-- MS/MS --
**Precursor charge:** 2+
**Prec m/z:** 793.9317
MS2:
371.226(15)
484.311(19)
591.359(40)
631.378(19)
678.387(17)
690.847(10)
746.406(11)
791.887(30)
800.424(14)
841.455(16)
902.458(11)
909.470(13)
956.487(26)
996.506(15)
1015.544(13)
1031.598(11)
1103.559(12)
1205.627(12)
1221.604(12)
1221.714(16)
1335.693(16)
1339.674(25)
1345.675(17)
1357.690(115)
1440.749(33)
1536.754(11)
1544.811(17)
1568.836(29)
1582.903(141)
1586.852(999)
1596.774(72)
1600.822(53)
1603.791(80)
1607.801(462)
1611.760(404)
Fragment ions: 591.359: y5 | 678.387: y6 | 841.455: y7 | 956.487: y8 | 1103.559: y9 | 1345.675: y11 | 371.226: b3 | 484.311: b4 | 631.378: b5 | 746.406: b6 | 909.470: b7 | 996.506: b8 | 1440.749: b12 | 1586.852: p
Call: LKELFDYSPPLHK
Conf.: fairly high
Formula: C76H115N17O20 | Calculated monoisotopic mass: 1585.8504 Da | Error: -1.0 ppm | Intensity explained: 45% | Cleavages seen: 8 of 12 | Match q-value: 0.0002 | Protein: Bcl-2-associated transcription factor 1 (Bclaf1, Q8K019) | Position in protein: 503-515 | Protein's organism: Mus musculus | Stretches of unproven order: L1-K2, P9-H12

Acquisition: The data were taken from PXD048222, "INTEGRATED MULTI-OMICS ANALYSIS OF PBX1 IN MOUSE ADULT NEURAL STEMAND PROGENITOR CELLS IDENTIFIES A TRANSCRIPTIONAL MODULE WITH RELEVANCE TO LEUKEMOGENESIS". The biological material was derived from Mus musculus. The proteins had been digested by trypsin. Spectrometer: timsTOF Pro 2. Where isotope peaks gave a fragment's charge, it was converted to its singly charged m/z.